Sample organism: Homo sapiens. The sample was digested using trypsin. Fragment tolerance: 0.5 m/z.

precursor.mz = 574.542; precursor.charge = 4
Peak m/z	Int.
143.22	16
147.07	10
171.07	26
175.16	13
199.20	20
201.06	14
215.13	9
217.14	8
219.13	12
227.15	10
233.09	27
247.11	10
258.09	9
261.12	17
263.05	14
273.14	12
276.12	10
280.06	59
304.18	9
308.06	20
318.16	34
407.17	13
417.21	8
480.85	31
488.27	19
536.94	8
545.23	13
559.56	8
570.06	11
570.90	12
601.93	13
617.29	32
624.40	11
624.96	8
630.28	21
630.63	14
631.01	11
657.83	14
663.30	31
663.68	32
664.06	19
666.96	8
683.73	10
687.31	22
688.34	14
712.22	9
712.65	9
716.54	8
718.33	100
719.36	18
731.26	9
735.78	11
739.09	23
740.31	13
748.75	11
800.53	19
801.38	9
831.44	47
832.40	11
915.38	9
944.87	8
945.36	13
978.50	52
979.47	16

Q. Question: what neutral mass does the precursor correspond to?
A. The expression (m/z − 1.00728) × 4 evaluates to 2294.139 Da.

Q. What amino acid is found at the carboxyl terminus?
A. Lysine (K).

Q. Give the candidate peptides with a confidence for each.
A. C[Carbamidomethyl]FVFDRPTNDKDLLANIEK
Reliability: 98%

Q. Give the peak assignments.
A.
  280.06 a2
  663.68 y17^3
  687.31 y6 or y12^2
  308.06 b2
  800.53 y7
  407.17 b3
  735.78 y13^2
  276.12 y2
  147.07 y1
  258.09 y2-H2O
  801.38 y7 M+1
  915.38 y8
  944.87 y16^2 or b16-H2O^2

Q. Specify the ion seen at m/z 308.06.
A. The peak at m/z 308.06 belongs to b2, i.e. the first 2 residues (CF), charge 1+.

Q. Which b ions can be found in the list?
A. b2 and b3.

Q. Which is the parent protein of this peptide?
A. Guanylate-binding protein 6 (GBP6, Q6ZN66), residues 233 to 251.

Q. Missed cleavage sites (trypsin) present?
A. 1 missed: after K11.